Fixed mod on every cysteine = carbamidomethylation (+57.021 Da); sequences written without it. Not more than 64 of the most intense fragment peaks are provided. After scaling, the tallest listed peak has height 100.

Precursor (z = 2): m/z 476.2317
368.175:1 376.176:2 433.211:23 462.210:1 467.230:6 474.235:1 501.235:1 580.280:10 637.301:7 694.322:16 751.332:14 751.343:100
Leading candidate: SLGGGFGGGSR
Estimated confidence: high, 99%
Formula: C39H62N14O14
Theoretical neutral mass: 950.4570 Da
Precursor error: -8.6 ppm
Share of listed intensity explained: 90%
Cleavages seen: 5 of 10
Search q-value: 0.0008
Specificity: one end was not made by the enzyme
Assigned peaks: 376.176 -> y9^2; 433.211 -> y5; 467.230 -> parent-18^2; 580.280 -> y6; 637.301 -> y7; 694.322 -> y8; 751.343 -> y9

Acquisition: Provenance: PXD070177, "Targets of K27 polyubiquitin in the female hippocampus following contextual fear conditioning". The sample was prepared from Rattus norvegicus. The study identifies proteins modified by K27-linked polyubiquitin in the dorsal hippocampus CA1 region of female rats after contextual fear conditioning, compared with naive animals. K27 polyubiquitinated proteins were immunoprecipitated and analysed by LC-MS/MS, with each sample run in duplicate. Conditions of this sample: strain: Sprague-Dawley; material: dorsal hippocampus CA1; extract: K27 polyubiquitin immunoprecipitation; sex: female. The proteins had been digested by trypsin. Recorded on Bruker Daltonics timsTOF series.